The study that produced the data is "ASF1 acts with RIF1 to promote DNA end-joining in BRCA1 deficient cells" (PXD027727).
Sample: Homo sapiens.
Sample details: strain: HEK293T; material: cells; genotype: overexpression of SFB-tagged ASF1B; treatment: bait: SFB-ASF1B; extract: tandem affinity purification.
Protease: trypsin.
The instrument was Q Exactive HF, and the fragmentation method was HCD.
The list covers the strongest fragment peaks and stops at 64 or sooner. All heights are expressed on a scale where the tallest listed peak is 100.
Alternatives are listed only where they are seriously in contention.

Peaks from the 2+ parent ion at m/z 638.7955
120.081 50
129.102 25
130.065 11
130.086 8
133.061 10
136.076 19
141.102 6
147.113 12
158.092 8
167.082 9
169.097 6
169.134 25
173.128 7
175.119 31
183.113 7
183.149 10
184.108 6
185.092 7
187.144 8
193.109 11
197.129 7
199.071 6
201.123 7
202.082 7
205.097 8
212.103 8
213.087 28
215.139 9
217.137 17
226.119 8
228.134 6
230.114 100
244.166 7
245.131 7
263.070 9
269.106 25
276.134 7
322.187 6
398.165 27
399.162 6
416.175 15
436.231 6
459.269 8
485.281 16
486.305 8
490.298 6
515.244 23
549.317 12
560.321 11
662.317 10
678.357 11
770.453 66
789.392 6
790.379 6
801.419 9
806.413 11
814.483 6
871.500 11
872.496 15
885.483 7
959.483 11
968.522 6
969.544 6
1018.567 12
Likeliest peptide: HMFVFQADAPN
Match probability: 98%
Chemical formula: C58H81N15O16S
Calculated mass: 1275.5706 Da
Precursor mass error: +4.5 ppm
Share of listed intensity explained: 34%
Bond coverage: 7 of 10
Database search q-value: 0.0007
Observed mass: 1275.576 Da
Specificity: one end was not made by the enzyme
Fragment ions: y1 at 133.061 | y2 at 230.114 | b2 at 269.106 | b3 at 416.175 | b4 at 515.244 | b5 at 662.317 | b6 at 790.379 | y2-H2O at 212.103 | y2-NH3 at 213.087 | b3-H2O at 398.165 | immonium F at 120.081